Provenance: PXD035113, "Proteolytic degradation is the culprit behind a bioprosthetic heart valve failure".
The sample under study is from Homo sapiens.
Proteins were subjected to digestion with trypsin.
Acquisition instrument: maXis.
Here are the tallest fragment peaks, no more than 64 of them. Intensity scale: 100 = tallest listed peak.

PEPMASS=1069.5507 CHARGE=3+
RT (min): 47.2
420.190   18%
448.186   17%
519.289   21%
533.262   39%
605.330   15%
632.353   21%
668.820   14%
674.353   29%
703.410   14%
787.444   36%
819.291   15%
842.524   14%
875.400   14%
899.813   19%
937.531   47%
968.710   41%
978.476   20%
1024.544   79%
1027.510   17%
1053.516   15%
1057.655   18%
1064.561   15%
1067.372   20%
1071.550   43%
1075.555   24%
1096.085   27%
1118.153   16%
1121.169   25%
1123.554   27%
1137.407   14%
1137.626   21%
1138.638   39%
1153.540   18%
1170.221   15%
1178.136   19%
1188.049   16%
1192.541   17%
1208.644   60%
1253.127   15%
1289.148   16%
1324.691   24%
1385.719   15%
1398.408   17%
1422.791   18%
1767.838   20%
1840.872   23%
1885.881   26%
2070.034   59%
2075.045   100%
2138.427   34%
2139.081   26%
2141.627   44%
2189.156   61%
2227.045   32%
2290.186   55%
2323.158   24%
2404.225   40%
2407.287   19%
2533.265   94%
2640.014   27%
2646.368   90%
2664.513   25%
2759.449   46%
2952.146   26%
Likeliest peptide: not identified
Observed mass: 3205.630 Da